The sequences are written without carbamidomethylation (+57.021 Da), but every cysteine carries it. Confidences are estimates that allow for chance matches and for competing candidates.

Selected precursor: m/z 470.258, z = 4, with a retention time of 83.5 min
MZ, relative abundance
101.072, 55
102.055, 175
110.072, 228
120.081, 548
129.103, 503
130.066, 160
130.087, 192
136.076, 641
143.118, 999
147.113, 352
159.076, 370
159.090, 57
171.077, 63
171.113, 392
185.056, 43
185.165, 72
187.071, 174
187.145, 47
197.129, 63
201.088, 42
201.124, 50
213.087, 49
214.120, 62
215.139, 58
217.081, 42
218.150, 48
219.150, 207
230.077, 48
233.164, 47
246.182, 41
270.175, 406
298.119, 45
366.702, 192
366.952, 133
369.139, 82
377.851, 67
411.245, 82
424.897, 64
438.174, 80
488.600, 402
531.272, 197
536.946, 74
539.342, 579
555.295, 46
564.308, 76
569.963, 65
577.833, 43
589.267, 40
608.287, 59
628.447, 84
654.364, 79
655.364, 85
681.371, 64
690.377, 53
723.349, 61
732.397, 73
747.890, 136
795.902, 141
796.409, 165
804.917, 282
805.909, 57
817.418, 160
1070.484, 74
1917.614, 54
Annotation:
ion	m/z
y1	147.113
y2	246.182
y4	539.342
y4(2+)	270.175
y5	654.364
y6	817.418
y11(2+)	690.377
y12(2+)	747.890
y13(2+)	804.917
y13(3+)	536.946
y14(3+)	569.963
b2	171.113
y1-H2O	129.103
y1-NH3	130.087
y13-H2O(2+)	795.902
y13-NH3(2+)	796.409
a2	143.118
DA-CO internal	159.076
DA internal	187.071
VN internal	214.120
ND internal	230.077
NDAH internal	438.174
imm Q	101.072
imm H	110.072
imm Y	136.076
Matches:
1. VAVNDAHLLQYN[Deamidated]HRVK (prob. 0.99)
PTMs: deamidation on N12; Chemical formula: C83H132N26O24; Theoretical neutral mass: 1876.9908 Da; Bonds covered: 9 of 15; Protein: Galectin-3 (LGALS3, P17931); Protein's organism: Homo sapiens; Precursor neutral mass: 1877.003 Da; Order taken from the database: V1-A2, A6-Q10, H13-R14

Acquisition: Organism of origin: Homo sapiens. Experimental condition: material: colorectal tissue, microdissected cells (FFPE); clinical group: adenoma. Digested with trypsin. Frag. method: HCD.